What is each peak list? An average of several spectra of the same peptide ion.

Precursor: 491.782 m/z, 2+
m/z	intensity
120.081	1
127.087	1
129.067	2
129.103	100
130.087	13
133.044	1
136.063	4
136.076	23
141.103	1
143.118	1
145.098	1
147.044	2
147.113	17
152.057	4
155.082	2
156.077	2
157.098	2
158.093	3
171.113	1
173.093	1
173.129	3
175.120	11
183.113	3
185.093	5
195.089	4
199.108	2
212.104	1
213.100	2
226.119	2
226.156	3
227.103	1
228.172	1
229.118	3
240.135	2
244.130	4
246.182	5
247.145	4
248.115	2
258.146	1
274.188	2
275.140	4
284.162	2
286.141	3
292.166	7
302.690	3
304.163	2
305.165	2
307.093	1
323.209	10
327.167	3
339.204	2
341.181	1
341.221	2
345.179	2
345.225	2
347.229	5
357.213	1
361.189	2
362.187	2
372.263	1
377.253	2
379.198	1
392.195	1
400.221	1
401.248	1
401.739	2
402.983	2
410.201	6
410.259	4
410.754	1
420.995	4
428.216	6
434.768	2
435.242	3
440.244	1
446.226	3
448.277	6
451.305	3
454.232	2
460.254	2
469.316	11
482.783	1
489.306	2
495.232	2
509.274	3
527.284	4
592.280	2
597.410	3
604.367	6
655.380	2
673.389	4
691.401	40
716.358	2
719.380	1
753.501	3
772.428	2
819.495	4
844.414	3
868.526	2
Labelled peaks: 147.113 y1; 246.182 y2; 347.229 y3; 448.277 y4; 604.367 y6; 302.690 y6^2; 691.401 y7; 819.495 y8; 292.166 b2; 379.198 b3; 129.103 y1-18; 130.087 y1-17; 228.172 y2-18; 673.389 y7-18; 401.248 y8-18^2; 401.739 y8-17^2; 275.140 b2-17; 361.189 b3-18; 719.380 b7-18; 482.783 p-18^2; 226.119 int SGV-18; 240.135 int GVT-18; 244.130 int SGV; 258.146 int GVT; 345.179 int SGVT; 136.076 imm. Y
Leading candidate: YKSGVTTVK
Estimated probability: 99%
Molecular formula: C44H75N11O14
Intensity explained: 57%

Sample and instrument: Organism(s): Escherichia coli. Fragmentation: HCD.